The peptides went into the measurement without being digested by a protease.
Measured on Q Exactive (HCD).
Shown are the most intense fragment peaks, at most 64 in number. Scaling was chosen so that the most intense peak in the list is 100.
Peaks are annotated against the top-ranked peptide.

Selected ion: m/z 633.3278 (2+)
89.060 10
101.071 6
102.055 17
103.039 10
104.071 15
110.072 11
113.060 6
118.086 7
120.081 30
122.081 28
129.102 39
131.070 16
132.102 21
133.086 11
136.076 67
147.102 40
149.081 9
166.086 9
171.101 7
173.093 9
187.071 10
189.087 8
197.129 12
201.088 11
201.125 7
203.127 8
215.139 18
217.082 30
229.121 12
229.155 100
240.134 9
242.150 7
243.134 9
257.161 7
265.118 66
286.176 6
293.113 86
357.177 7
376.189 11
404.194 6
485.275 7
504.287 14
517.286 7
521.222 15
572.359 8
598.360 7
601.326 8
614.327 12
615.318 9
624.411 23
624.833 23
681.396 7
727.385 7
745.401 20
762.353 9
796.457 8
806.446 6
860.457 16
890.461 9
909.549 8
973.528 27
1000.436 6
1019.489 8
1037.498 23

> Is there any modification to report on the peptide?
Yes, report oxidation on M8.

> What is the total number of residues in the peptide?
A total of 10 residues.

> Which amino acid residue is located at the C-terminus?
Leucine or isoleucine, i.e. L/I.

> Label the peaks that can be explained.
132.102 [y1+ +L], 229.155 [y2+ +P], 376.189 [y3+ +M[+15.9949]], 504.287 [y4+ +K], 860.457 [y7+ +DLQ], 973.528 [y8+ +I], 293.113 [b2+ +YE], 521.222 [b4+ +ID], 762.353 [b6+ +LQ], 890.461 [b7+ +K], 1037.498 [b8+ +M[+15.9949]], 615.318 [y5-NH3+], 796.457 [y7-CH4SO+], 1019.489 [b8-H2O+], 265.118 [a2+], 601.326 [precursor-CH4SO++], 215.139 [int. EI-CO], 242.150 [int. LQ], 243.134 [int. EI], 257.161 [int. QK], 357.177 [int. DLQ], 404.194 [int. QKM[+15.9949]], 485.275 [int. DLQK], 101.071 [imm. Q], 102.055 [imm. E], 136.076 [imm. Y]

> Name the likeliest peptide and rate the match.
YEIDLQKM[+15.9949]PL
Certainty: firm, 99%
Not ruled out: nothing close

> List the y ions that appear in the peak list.
y1, y2, y3, y4, y7 and y8.